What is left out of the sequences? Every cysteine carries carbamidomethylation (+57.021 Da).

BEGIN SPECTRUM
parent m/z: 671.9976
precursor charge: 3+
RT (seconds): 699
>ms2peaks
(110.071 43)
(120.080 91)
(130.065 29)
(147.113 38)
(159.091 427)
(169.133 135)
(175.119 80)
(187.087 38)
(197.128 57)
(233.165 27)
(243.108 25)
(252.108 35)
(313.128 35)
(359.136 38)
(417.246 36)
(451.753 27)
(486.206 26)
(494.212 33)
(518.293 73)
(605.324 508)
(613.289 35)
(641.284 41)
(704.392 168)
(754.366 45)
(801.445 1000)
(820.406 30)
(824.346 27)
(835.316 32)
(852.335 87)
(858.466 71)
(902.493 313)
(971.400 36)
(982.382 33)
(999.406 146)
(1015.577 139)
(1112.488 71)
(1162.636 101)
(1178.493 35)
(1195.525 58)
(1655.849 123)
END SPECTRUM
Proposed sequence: DGWNQNHFITPVSTLER - firm
Mods: none
Share of listed intensity explained: 90%
Backbone bonds with an ion: 10 of 16
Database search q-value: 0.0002
Assignments: immonium H at 110.071; immonium F at 120.080; immonium W at 159.091; PV-28 internal at 169.133; y1 at 175.119; PV internal at 197.128; NQ internal at 243.108; NH internal at 252.108; b3 at 359.136; y3 at 417.246; y8^2+ at 451.753; GWNQ internal at 486.206; NQNH internal at 494.212; y4 at 518.293; y5 at 605.324; y6 at 704.392; y7 at 801.445; a7 at 824.346; b7-17 at 835.316; b7 at 852.335; y8 at 902.493; b8-17 at 982.382; b8 at 999.406; y9 at 1015.577; b9 at 1112.488; y10 at 1162.636; b10-18 at 1195.525; y14 at 1655.849

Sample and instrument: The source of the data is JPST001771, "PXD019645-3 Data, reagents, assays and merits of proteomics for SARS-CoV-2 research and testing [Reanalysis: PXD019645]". Sample conditions: material: cells. The protease here was trypsin. The instrument in this experiment was Orbitrap Fusion Lumos.